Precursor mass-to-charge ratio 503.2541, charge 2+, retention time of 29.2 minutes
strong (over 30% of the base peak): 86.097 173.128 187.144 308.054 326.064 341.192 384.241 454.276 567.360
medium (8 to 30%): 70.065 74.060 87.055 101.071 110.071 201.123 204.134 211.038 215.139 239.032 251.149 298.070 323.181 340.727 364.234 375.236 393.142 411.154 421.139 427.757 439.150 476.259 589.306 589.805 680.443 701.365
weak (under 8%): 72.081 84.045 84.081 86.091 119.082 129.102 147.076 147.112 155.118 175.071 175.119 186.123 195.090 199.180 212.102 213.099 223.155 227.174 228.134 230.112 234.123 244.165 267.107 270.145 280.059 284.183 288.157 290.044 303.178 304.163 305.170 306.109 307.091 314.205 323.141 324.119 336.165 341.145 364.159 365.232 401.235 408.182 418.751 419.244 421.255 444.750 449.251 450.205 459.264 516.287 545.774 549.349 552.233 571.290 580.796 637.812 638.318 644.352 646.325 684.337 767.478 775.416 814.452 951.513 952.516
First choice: C[Trioxidation]SSILIHGK
How sure: probable
Error: -2.4 ppm
Matched intensity: 68%
Bonds covered: 8 of 8
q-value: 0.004
From protein: Sodium/potassium-transporting ATPase subunit alpha-1 (ATP1A1, Q08DA1)
Precursor neutral mass: 1004.494 Da
Stretches of unproven order: none
Ions assigned: 567.360 is y5, 86.097 is imm(L/I), 341.192 is y3, 173.128 is internal-SI-CO, 454.276 is y4, 326.064 is b3, 384.241 is y7++, 308.054 is b3-H2O, 204.134 is y2, 110.071 is imm(H), 680.443 is y6, 439.150 is b4, 201.123 is internal-SI, 421.139 is b4-H2O, 411.154 is a4, 364.234 is internal-LIH, 427.757 is y8++, 298.070 is a3, 340.727 is y6++, 251.149 is internal-IH, 375.236 is y7-H2O++, 211.038 is a2, 239.032 is b2, 323.181 is y3-H2O, 129.102 is y1-H2O, 84.081 is imm(K-NH3), 418.751 is y8-H2O++, 223.155 is internal-IH-CO, 147.112 is y1, 270.145 is internal-SSI-H2O, 175.071 is internal-SS, 421.255 is internal-LIHG, 552.233 is b5, 767.478 is y7, 284.183 is y5++, 419.244 is y8-NH3++, 288.157 is internal-SSI, 314.205 is internal-SIL, 227.174 is internal-IL, 186.123 is y2-H2O, 147.076 is internal-SS-CO, 199.180 is internal-IL-CO

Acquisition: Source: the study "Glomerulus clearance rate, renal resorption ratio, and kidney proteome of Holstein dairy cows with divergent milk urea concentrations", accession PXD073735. The sample analysed here came from Bos taurus. Sample details: strain: German Holstein; material: kidney cortex and medulla; medium: total mixed ration, 15% crude protein. Digestion protease: trypsin. The instrument in this experiment was Q Exactive HF.